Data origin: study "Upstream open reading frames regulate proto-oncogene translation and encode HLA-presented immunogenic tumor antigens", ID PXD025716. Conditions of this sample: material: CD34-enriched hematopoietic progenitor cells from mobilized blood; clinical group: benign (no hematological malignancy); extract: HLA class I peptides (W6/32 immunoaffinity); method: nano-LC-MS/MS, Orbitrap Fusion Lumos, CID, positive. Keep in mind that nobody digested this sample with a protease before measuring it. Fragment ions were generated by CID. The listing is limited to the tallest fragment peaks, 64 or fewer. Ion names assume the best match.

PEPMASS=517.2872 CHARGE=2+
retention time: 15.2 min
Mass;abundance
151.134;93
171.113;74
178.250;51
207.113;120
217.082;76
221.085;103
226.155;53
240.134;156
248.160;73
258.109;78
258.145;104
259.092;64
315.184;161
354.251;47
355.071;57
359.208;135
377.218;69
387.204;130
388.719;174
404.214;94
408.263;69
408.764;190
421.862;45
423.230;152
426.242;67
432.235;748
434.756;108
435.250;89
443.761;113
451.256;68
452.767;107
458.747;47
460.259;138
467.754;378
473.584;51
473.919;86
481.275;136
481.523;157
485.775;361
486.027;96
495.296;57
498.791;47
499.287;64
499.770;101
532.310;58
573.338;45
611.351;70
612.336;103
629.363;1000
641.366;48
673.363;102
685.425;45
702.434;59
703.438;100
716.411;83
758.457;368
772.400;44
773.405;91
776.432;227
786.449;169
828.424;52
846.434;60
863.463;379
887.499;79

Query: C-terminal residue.
The residue is glutamate (E).

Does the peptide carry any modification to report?
No, there is none to report.

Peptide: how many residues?
The peptide is 9 residues long.

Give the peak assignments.
- y3, 404.21
- y4, 532.31
- y5, 629.36
- y5(2+), 315.18
- y6, 776.43
- y6(2+), 388.72
- y7, 863.46
- y7(2+), 432.24
- y8(2+), 467.75
- b2, 171.11
- b3, 258.15
- b7, 758.46
- b8(2+), 443.76
- y2-18, 258.11
- y2-17, 259.09
- y5-18, 611.35
- y5-17, 612.34
- y7-17, 846.43
- y7-18(2+), 423.23
- y8-18(2+), 458.75
- b3-18, 240.13
- b4-18, 387.20
- b8-18(2+), 434.76
- b8-17(2+), 435.25
- int. PK, 226.16
- int. PKK, 354.25
- int. SFPK, 460.26

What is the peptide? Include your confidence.
VASFPKKQE 99%

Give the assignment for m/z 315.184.
Identity of m/z 315.184: y5(2+) - the last 5 residues (PKKQE), charge 2+.

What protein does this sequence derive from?
Cytochrome c oxidase subunit 7A2, mitochondrial (COX7A2, P14406), residues 75 to 83.

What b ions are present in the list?
b2, b3, b7 and b8.